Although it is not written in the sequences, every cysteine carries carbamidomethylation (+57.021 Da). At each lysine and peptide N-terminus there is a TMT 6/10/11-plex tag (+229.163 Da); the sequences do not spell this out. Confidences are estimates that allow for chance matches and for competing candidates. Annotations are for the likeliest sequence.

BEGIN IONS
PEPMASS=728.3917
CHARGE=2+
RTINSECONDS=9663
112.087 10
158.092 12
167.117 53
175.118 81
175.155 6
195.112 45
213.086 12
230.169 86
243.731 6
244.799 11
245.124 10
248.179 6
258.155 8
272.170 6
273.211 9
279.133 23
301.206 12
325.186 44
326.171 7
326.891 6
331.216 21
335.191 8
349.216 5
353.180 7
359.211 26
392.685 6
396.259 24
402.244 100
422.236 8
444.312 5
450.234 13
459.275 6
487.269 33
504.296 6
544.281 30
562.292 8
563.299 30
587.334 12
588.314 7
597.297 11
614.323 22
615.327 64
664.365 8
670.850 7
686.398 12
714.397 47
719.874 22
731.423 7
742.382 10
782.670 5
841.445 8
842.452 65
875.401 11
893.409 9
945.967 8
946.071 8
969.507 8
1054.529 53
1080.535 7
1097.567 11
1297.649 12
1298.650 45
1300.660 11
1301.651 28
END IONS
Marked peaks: 175.118 = y1, 402.244 = y3, 614.323 = y5, 742.382 = y6, 841.445 = y7, 969.507 = y8, 1097.567 = y9, 359.211 = b1, 487.269 = b2, 615.327 = b3, 714.397 = b4, 842.452 = b5, 1054.529 = b7, 158.092 = y1-NH3, 597.297 = y5-NH3, 1080.535 = y9-NH3, 331.216 = a1, 459.275 = a2, 587.334 = a3, 686.398 = a4, 719.874 = precursor-NH3^2+, 213.086 = internal-PD, 325.186 = internal-VQP, 326.171 = internal-PDL, 112.087 = Imm-R-NH3, 230.169 = tag ion
Matches: {"EQQVQPDLNR": 0.99}
Elemental formula: C58[13C]4H103N18[15N]O21
Theoretical neutral mass: 1454.7680 Da
Precursor mass error: +0.6 ppm
Explained intensity: 60%
Bonds covered: 7 of 9
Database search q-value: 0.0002

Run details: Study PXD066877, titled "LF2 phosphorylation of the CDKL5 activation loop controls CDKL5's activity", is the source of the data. The sample was prepared from Chlamydomonas reinhardtii. Conditions of this sample: method: TMT 6-plex, Q Exactive Plus. The sample was digested using trypsin. The technique used to fragment the peptides was HCD.